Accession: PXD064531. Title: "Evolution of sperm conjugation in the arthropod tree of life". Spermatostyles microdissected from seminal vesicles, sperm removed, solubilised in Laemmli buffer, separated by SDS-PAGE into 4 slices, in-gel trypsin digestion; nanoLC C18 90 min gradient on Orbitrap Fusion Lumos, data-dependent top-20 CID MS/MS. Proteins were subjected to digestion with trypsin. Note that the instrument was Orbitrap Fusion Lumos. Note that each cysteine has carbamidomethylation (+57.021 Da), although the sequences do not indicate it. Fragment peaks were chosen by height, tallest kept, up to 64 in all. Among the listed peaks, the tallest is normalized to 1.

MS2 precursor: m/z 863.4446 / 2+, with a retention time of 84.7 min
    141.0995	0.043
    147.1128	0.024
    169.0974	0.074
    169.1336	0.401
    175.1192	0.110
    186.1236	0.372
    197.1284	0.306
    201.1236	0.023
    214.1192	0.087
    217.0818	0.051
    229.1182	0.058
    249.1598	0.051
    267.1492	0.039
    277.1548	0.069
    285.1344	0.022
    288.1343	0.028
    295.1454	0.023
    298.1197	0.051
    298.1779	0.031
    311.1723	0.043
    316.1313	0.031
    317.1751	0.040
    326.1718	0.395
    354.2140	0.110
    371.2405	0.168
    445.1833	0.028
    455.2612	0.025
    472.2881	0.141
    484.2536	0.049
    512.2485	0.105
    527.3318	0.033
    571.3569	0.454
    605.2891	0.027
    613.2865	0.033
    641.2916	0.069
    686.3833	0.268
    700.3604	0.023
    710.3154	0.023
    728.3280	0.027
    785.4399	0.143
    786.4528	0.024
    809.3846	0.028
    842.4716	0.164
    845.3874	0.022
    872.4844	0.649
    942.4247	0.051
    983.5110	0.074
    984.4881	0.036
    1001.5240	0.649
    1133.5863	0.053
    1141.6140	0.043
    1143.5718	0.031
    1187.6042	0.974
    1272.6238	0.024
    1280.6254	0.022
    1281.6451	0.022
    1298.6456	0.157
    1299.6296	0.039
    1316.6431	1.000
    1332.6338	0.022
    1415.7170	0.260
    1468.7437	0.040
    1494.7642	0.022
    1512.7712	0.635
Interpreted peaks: [(175.1192, "y1"), (371.2405, "y3"), (472.2881, "y4"), (571.3569, "y5"), (686.3833, "y6"), (872.4844, "y8"), (1001.5240, "y9"), (1187.6042, "y10"), (1316.6431, "y11"), (1415.7170, "y12"), (1512.7712, "y13"), (214.1192, "b2"), (311.1723, "b3"), (354.2140, "y3-17"), (455.2612, "y4-17"), (983.5110, "y9-18"), (1298.6456, "y11-18"), (1299.6296, "y11-17"), (1494.7642, "y13-18"), (186.1236, "a2"), (169.1336, "internal VP-28"), (197.1284, "internal VP"), (201.1236, "internal VT"), (217.0818, "internal ES"), (229.1182, "internal VE"), (288.1343, "internal EW-28"), (298.1197, "internal EW-18"), (298.1779, "internal VTP"), (316.1313, "internal EW"), (326.1718, "internal PVE"), (512.2485, "internal PVEW"), (641.2916, "internal PVEWE"), (728.3280, "internal PVEWES")]
Proposed sequence: NVPVEWESVDVTPVR
Posterior probability: 0.99
Precursor error: +0.8 ppm
Share of listed intensity explained: 86%
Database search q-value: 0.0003
Protein match: isocitrate dehydrogenase (NAD(+)) (g.35373, A0A1B6EX06)
Observed mass: 1724.875 Da
Specificity: one end was not made by the enzyme
Residues whose order the peaks leave open: N1-V2, S8-V9, P13-V14